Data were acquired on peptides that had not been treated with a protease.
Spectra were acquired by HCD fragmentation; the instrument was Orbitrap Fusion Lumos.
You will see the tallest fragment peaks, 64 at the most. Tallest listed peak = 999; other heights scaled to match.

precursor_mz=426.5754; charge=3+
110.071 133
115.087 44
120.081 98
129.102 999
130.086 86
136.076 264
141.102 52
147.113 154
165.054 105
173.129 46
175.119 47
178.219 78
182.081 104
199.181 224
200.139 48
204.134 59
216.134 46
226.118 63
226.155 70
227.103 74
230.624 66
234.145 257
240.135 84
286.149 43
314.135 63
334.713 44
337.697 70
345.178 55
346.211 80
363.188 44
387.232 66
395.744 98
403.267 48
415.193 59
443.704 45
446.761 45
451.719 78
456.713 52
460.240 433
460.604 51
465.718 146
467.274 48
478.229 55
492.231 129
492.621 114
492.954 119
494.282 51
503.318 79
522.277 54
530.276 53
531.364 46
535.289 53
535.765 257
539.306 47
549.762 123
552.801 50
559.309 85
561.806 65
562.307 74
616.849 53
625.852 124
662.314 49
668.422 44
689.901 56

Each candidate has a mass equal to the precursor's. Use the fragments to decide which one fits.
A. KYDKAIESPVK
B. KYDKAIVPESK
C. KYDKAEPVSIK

KYDKAIVPESK, option B. Looking at matched b and y ions, we get 3 for A, 7 for B and 2 for C.

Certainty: confident, 99%
Fragment ions:
129.102 y1-18
130.086 y1-17
136.076 imm(Y)
147.113 y1
216.134 y2-18
230.624 y4(2+)
234.145 y2
314.135 internal PES
345.178 y3-18
363.188 y3
460.240 y4
478.229 internal YDKA
535.289 b4
559.309 y5